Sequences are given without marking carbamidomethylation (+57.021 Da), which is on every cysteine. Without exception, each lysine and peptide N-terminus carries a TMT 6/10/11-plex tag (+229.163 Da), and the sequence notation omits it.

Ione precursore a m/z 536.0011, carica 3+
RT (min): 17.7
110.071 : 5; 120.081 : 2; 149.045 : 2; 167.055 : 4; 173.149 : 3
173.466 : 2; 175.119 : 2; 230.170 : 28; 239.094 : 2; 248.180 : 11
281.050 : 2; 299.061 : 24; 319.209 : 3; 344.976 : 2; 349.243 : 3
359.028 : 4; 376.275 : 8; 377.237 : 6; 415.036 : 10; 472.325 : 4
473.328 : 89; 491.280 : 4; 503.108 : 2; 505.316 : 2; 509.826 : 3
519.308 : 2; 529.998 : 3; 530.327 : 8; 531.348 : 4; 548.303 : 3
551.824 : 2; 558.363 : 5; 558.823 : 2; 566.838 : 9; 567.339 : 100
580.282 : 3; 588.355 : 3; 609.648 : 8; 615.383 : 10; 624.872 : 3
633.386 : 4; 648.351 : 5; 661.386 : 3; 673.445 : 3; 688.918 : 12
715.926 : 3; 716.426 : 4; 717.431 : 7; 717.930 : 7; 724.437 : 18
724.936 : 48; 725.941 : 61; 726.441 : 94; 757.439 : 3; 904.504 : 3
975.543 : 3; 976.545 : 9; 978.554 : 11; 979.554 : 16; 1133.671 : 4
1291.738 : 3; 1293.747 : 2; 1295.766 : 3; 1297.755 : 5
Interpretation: FNGLKDPK
Confidence: 99%
Elemental formula: C66[13C]12H127N14[15N]3O18
Precursor error: -2.7 ppm
Matched intensity: 40%
Bond coverage: 7 of 7
Measured neutral mass: 1604.981 Da
Order not fixed by the main ion series: none
Fragment ions: 120.08: imm F | 230.17: cleaved tag | 349.24: a1 | 376.28: y1 | 377.24: b1 | 473.33: y2 | 491.28: b2 | 509.83: b5^2+ | 530.00: precursor-18^3+ | 530.33: precursor-17^3+ | 548.30: b3 | 558.36: y6^2+ | 558.82: b6-17^2+ | 567.34: b6^2+ | 588.36: y3 | 615.38: y7^2+ | 633.39: a4 | 661.39: b4 | 1133.67: b6

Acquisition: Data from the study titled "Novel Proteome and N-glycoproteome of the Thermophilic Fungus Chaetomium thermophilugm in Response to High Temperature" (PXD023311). This one is from Thermochaetoides thermophila. The enzyme used for digestion was trypsin. Run on Q Exactive Plus, fragmented with HCD.